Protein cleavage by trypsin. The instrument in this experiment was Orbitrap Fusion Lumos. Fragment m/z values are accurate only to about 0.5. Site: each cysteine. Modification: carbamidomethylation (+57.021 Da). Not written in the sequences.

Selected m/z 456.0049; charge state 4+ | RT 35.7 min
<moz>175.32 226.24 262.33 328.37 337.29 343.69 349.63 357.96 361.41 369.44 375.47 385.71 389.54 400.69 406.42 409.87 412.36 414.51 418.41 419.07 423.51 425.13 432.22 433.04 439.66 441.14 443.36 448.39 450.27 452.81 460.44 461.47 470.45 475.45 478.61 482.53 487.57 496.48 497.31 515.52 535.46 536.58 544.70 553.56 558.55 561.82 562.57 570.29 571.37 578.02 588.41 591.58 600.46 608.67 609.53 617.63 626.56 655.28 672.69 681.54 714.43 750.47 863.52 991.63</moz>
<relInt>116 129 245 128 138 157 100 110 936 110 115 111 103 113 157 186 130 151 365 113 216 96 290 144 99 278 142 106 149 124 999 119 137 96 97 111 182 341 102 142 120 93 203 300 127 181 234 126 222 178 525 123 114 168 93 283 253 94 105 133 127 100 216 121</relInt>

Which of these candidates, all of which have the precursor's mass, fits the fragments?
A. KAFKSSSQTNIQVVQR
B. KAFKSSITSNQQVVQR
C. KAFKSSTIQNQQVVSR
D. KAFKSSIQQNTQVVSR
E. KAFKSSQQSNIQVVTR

Option C. Matched fragment ions of the b and y series: 5 for A, 6 for B, 20 for C, 11 for D and 13 for E.

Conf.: 99%
Marked peaks: y(1) at 175.32, y(2) at 262.33, y(3) at 361.41, y(4)-NH3 at 443.36, y(4) at 460.44, y(4) isotope at 461.47, b(4) at 475.45, b(9)++ at 496.48, b(10)++ at 553.56, b(5) at 562.57, y(5) at 588.41, b(11)++ at 617.63, b(12)++ at 681.54, b(7) at 750.47, b(8) at 863.52, b(9) at 991.63